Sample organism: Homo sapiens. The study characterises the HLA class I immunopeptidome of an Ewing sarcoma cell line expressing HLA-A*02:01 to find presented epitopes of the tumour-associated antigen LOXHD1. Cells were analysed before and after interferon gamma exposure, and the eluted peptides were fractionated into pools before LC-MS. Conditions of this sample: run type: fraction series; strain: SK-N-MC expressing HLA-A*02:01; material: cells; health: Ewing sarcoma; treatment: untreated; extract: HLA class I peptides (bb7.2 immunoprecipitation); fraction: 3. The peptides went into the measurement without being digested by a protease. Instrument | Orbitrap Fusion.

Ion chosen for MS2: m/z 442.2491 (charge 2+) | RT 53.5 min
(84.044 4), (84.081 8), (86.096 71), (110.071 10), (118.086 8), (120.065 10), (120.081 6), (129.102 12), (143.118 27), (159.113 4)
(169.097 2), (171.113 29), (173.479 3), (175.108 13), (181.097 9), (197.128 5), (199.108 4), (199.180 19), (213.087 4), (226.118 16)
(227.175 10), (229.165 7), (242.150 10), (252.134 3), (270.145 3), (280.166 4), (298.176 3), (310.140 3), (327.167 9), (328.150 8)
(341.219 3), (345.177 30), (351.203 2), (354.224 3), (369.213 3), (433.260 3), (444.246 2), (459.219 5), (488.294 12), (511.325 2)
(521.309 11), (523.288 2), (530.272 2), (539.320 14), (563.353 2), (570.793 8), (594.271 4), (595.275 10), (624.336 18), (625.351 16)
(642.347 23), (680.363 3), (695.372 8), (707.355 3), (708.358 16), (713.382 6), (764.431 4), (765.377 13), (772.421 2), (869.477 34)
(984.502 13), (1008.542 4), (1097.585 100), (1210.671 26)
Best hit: GLAPTVPQT
Match probability: 99%
Formula: C39H66N10O13 | Calculated monoisotopic mass: 882.4811 Da | Matched intensity: 42% | Bonds covered: 5 of 8 | Protein: Myocardin-related transcription factor B (MRTFB, Q9ULH7) | Measured neutral mass: 882.484 Da
Peaks accounted for:
ion	m/z
Imm-L/I	86.096
y3	345.177
b2	171.113
a2	143.118
y6	642.347
y6-H2O	624.336
b6	539.320
b6-H2O	521.309
b3	242.150
y1	120.065
y3-H2O	327.167
y7-H2O	695.372
y3-NH3	328.150
y7	713.382
Imm-Q-NH3	84.044
int PTV-H2O	280.166
b8	764.431
int PTV	298.176
int APT	270.145
int APT-H2O	252.134
int APTV	369.213
int PTVPQ	523.288
a6	511.325
y4	444.246